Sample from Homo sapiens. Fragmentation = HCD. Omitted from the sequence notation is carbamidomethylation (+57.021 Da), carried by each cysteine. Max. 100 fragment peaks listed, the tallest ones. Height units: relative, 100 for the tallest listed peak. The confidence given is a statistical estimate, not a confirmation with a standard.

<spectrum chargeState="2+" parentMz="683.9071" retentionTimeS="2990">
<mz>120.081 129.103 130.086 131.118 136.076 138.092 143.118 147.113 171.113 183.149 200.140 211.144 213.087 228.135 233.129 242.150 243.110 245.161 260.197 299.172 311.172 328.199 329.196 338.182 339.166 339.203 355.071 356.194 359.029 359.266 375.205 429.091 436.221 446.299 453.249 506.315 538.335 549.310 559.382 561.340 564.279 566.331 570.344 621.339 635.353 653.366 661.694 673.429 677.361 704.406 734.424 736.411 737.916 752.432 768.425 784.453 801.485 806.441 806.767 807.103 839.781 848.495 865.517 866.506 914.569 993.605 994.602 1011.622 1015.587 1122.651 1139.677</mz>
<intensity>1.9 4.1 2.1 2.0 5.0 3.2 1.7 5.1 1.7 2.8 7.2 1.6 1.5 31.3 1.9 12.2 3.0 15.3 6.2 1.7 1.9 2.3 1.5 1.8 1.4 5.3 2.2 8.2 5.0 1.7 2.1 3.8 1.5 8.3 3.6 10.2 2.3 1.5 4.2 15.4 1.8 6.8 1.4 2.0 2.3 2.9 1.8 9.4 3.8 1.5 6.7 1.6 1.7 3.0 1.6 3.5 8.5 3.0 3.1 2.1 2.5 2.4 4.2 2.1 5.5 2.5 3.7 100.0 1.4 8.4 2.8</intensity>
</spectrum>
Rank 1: GGIQPLQNLSVLK - firm
Mods: none
Formula: C61H107N17O18
Precursor error: +1.2 ppm
Matched intensity: 77%
Backbone bonds with an ion: 10 of 12
Protein: Maleylacetoacetate isomerase (GSTZ1, O43708)
Protein positions: 108-120
Species: Homo sapiens
Neutral mass: 1365.800 Da
Stretches of unproven order: G1-I3
What each peak is: 1011.622 = y9+; 228.135 = b3+; 561.340 = y10-H2O++; 242.150 = int. IQ; 506.315 = y9++; 673.429 = y6+; 801.485 = y7+; 1122.651 = y10-NH3+; 446.299 = y4+; 356.194 = b4+; 200.140 = a3+; 566.331 = b6+; 260.197 = y2+; 914.569 = y8+; 339.203 = int. IQP; 147.113 = y1+; 559.382 = y5+; 129.103 = y1-H2O+; 677.361 = b7-NH3+; 994.602 = y9-NH3+; 453.249 = b5+; 784.453 = y7-NH3+; 243.110 = int. QN; 653.366 = int. PLQNLS; 183.149 = int. PL-CO; 1139.677 = y10+; 993.605 = y9-H2O+; 538.335 = a6+; 328.199 = a4+; 130.086 = y1-NH3+; 338.182 = b4-H2O+; 171.113 = int. GI; 299.172 = int. GIQ; 359.266 = y3+; 143.118 = int. GI-CO; 211.144 = int. PL; 549.310 = b6-NH3+; 436.221 = b5-NH3+; 570.344 = y10++; 339.166 = b4-NH3+